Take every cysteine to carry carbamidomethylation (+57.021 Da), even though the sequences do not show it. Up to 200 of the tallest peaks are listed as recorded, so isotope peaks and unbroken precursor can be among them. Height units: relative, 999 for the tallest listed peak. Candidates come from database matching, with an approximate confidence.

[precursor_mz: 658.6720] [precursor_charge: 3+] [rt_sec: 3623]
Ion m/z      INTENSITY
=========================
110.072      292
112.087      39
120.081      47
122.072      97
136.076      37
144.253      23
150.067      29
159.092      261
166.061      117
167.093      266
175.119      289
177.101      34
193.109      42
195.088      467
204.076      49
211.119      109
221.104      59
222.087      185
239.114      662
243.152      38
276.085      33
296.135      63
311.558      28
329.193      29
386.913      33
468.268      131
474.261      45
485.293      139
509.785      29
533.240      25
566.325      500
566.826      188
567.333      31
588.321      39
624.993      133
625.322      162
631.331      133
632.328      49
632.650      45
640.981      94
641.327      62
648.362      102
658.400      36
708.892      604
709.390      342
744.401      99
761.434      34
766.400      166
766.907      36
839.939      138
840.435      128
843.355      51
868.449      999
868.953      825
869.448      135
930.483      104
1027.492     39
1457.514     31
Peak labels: 110.072 imm(H); 112.087 imm(R-NH3); 120.081 imm(F); 136.076 imm(Y); 159.092 imm(W); 167.093 internal-HG-CO; 175.119 y1; 195.088 internal-HG; 211.119 a2; 221.104 b2-H2O; 239.114 b2; 243.152 y4++; 296.135 b3; 468.268 y4-NH3; 474.261 y7++; 485.293 y4; 509.785 y8++; 566.325 y9++; 566.826 y9++ 13C; 624.993 y16+++; 625.322 y16+++ 13C; 631.331 y5-NH3; 648.362 y5; 708.892 y12++; 709.390 y12++ 13C; 744.401 y6-NH3; 761.434 y6; 766.400 y13++; 766.907 y13++ 13C; 839.939 y14++; 840.435 y14++ 13C; 843.355 b8; 868.449 y15++; 868.953 y15++ 13C; 869.448 y15++ 13C2; 930.483 y7-NH3; 1027.492 b10
Suggested sequence: THGFDGLDLAWLYPGRR
Estimated confidence: 99%
Modified residues: none
Formula: C91H132N26O24
Theoretical neutral mass: 1972.9908 Da
Precursor error: +1.7 ppm
Bonds covered: 12 of 16
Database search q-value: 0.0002
Protein match: Chitinase-3-like protein 1 (CHI3L1, P36222)
Observed mass: 1972.994 Da
Order taken from the database: G6-D8, P14-R16

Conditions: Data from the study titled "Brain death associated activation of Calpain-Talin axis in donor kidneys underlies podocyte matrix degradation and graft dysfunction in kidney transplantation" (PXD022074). The specimen is from Homo sapiens. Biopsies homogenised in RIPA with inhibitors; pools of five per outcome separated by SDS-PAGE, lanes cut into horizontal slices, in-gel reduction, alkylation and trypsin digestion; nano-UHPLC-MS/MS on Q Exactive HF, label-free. The sample: run type: fraction series; material: kidney cortex biopsy, pooled; fraction: gel slice 15. The sample was digested using trypsin. These spectra were measured on Q Exactive HF.